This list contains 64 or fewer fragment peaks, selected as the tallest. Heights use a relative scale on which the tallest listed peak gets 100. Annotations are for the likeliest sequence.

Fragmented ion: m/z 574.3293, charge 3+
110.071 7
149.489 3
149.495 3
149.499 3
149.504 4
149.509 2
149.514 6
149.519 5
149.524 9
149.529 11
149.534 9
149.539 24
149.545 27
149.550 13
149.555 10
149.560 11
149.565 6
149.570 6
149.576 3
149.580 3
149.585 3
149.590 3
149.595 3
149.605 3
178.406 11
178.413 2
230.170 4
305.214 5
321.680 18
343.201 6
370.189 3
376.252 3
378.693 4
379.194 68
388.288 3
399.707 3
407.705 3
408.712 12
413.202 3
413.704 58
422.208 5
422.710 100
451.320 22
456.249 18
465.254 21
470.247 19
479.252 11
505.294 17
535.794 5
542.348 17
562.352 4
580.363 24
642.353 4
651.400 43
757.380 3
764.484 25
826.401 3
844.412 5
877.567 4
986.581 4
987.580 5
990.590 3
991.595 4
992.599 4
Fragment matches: [(110.071, "imm(H)"), (305.214, "cleaved tag"), (321.680, "b3^2"), (370.189, "b4-H2O^2"), (376.252, "b1"), (379.194, "b4^2"), (413.704, "b5-H2O^2"), (422.710, "b5^2"), (451.320, "y1"), (470.247, "b6-H2O^2"), (479.252, "b6^2"), (505.294, "b2"), (535.794, "b7^2"), (562.352, "y2-H2O"), (580.363, "y2"), (642.353, "b3"), (651.400, "y3"), (757.380, "b4"), (764.484, "y4"), (826.401, "b5-H2O"), (844.412, "b5"), (877.567, "y5")]
Candidates:
1) [TMTpro]-AEHDSILAEK[TMTpro] (confident, 99%)
Modifications: a TMTpro tag on the N-terminus and a TMTpro tag on K10 | Chemical formula: C63[13C]14H127N15[15N]4O24 | Monoisotopic mass: 1719.9652 Da | Error: +0.5 ppm | Intensity explained: 60% | Backbone bonds with an ion: 9 of 9 | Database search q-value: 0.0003 | From protein: Threonine--tRNA ligase 1, cytoplasmic (TARS1, P26639) | Position in protein: 66-75 | Stretches of unproven order: none

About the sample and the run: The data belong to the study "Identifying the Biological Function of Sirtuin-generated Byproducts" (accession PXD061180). Derived from Homo sapiens. The sample: strain: HCT116; material: cell lysate; extract: soluble fraction after 48-58 °C heat gradient; multiplexed treatments: water control, O-acetyl-ADP-ribose, ADP-ribose, nicotinamide, NAD, AMP (1 mM each). Proteolysis was carried out with trypsin. Peptides were fragmented with HCD and the spectra were recorded on Orbitrap Fusion Lumos.